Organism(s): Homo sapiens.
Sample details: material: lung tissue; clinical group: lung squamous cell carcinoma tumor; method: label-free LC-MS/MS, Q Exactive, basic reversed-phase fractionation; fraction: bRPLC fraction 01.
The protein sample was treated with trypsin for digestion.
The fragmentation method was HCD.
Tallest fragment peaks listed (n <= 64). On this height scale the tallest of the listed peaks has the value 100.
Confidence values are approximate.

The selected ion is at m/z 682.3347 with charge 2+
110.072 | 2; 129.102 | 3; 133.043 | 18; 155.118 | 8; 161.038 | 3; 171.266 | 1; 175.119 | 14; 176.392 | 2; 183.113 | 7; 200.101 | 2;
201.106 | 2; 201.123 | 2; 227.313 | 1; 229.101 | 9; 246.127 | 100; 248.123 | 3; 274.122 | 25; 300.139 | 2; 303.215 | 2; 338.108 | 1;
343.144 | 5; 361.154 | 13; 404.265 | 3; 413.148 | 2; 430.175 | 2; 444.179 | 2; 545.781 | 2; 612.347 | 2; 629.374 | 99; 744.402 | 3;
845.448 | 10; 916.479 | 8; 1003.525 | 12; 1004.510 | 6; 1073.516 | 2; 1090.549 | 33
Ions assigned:
m/z 175.119: y1
m/z 303.215: y2
m/z 404.265: y3
m/z 629.374: y5
m/z 744.402: y6
m/z 845.448: y7
m/z 916.479: y8
m/z 1003.525: y9
m/z 1090.549: y10
m/z 545.781: y10 2+
m/z 274.122: b2
m/z 361.154: b3
m/z 612.347: y5-NH3
m/z 1073.516: y10-NH3
m/z 343.144: b3-H2O
m/z 430.175: b4-H2O
m/z 133.043: a1
m/z 246.127: a2
m/z 183.113: int LS-H2O
m/z 201.123: int LS
Suggested sequence: C[+57.0215]LSSATDPQTKR
Match confidence: very strong, 99%
Mass error: -1.0 ppm
Share of listed intensity explained: 88%
Bonds covered: 9 of 11